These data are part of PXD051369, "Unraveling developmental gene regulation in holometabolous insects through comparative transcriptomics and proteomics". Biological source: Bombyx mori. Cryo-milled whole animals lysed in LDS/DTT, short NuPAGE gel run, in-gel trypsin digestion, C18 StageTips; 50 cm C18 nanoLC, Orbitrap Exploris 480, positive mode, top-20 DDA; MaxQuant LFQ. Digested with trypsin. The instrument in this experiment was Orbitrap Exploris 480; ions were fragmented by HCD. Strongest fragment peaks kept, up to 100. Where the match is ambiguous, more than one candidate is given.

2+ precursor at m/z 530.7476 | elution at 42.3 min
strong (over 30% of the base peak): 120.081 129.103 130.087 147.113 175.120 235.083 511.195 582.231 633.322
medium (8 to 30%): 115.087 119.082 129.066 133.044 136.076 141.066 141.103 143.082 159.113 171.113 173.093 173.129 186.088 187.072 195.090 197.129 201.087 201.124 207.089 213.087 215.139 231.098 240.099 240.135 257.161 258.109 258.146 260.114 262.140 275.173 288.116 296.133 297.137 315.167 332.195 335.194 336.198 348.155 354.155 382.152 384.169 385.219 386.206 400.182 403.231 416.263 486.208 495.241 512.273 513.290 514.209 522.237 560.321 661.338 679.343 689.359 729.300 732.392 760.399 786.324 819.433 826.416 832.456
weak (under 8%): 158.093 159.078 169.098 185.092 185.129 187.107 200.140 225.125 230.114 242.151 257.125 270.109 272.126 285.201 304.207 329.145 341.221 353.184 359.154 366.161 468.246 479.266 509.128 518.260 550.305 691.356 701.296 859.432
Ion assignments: 235.083 is b2+; 129.103 is y1-H2O+; 147.113 is y1+; 130.087 is y1-NH3+; 120.081 is imm. F; 582.231 is b5+; 511.195 is b4+; 258.146 is y2-NH3+; 382.152 is b3+; 207.089 is a2+; 679.343 is y6+; 257.161 is y2-H2O+; 786.324 is b7+; 240.135 is y4++; 275.173 is y2+; 661.338 is y6-H2O+; 332.195 is y3+; 826.416 is y7+; 729.300 is b6+; 354.155 is a3+; 315.167 is y3-NH3+; 348.155 is internal FEA; 522.237 is precursor-NH3++; 479.266 is y4+; 550.305 is y5+
ID: D[-18.0106]HFEAFGQK
Chance of being right: 90%
PTMs: dehydration on D1; Elemental formula: C49H65N13O14; Theoretical neutral mass: 1059.4774 Da; Share of listed intensity explained: 40%; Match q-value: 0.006; Neutral mass: 1059.481 Da